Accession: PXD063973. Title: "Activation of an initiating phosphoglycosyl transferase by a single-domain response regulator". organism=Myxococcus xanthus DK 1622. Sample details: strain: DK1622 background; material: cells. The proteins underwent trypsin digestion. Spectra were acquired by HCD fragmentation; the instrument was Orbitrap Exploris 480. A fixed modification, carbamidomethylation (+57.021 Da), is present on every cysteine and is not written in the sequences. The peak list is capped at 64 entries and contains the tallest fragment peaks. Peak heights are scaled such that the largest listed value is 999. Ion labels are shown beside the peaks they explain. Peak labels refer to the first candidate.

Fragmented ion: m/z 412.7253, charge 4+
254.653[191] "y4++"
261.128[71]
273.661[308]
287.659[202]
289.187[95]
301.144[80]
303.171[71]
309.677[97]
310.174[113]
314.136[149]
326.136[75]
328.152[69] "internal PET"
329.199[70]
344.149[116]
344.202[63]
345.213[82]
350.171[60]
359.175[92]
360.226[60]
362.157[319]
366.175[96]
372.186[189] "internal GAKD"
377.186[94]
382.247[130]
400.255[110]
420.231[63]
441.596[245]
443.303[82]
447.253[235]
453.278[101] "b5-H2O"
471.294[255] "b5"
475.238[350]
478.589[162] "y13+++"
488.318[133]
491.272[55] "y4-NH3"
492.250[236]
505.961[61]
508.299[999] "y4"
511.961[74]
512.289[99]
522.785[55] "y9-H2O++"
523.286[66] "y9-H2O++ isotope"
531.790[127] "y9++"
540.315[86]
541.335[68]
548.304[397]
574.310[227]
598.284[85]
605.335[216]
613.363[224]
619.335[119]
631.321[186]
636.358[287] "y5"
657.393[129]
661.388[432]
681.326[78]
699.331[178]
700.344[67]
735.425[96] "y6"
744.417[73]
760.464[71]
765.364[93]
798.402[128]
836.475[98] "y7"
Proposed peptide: TLGAKDPETVQPHVR (prob. 99%)
Formula: C71H118N22O23 | Calculated monoisotopic mass: 1646.8740 Da | Bond coverage: 7 of 14
Likely interfering peptide: HSHLVLTSAAAK (3+), giving y3 289.187, y4 360.226, b3 362.157, b4 475.238, y6 548.304, b5 574.310, y7 661.388